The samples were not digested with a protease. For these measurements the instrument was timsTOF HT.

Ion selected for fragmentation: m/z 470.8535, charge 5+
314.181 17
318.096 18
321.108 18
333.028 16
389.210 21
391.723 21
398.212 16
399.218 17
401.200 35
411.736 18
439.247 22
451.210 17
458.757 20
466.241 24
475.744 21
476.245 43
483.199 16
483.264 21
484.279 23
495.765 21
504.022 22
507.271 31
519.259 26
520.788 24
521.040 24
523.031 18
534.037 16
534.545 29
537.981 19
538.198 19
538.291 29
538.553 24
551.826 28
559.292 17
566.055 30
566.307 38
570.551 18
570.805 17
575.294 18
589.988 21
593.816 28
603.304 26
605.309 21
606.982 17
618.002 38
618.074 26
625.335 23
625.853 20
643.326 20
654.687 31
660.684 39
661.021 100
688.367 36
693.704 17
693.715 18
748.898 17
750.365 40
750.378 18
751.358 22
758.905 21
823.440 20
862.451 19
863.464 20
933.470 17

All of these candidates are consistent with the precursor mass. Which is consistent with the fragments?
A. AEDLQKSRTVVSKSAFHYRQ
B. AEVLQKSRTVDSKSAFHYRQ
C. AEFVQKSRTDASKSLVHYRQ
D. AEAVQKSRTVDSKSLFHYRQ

Answer: D
The matched b and y ions number 3 for A, 3 for B, 3 for C and 12 for D.

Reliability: near certain, 99%
Fragment matches:
m/z 314.181: b6^2
m/z 389.210: y9^3
m/z 466.241: y3
m/z 475.744: y7^2
m/z 575.294: y14^3
m/z 603.304: y4
m/z 618.002: y15^3
m/z 660.684: y16^3
m/z 693.704: y17^3
m/z 750.365: y5
m/z 862.451: y14^2
m/z 863.464: y6
m/z 933.470: y7-NH3